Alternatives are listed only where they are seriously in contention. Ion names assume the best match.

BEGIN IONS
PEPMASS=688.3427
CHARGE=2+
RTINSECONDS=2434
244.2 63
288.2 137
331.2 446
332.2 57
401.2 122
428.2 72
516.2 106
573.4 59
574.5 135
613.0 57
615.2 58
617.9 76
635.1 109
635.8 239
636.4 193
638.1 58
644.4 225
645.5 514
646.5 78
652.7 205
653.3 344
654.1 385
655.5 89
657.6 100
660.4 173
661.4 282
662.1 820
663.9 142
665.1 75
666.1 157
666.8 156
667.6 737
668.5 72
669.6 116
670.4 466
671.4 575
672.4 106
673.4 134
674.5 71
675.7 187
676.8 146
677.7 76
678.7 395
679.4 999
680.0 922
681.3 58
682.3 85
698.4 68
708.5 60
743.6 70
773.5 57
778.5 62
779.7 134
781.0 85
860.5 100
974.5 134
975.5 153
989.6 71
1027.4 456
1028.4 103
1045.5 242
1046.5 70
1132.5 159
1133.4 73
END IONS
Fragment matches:
y2 244.2
y3 331.2
y6 660.4
y7 773.5
y8 860.5
y9 989.6
b5 516.2
b10 1045.5
b11 1132.5
b7-18 698.4
b10-18 1027.4
precursor-18^2 679.4
b10 isotope 1046.5
b11 isotope 1133.4
Peptide candidates:
1. [Carbamyl]-GSAQESLDTISPK (0.65)
Observed mass: 1374.671 Da

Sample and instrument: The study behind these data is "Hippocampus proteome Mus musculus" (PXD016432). Sampled organism(s): Mus musculus. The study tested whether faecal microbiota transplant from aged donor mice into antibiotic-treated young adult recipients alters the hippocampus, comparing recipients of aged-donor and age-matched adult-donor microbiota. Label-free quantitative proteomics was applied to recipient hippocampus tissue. Hippocampus total protein extracted, in-solution digested with trypsin/LysC; nanoLC C18 gradient 3–40% acetonitrile over 50 min, Orbitrap Fusion, data-dependent top-40 CID/HCD; MaxQuant label-free quantification. Digestion: trypsin. Data were collected with CID fragmentation on Orbitrap Fusion ETD. Expect fragment mass errors of up to 0.5 m/z.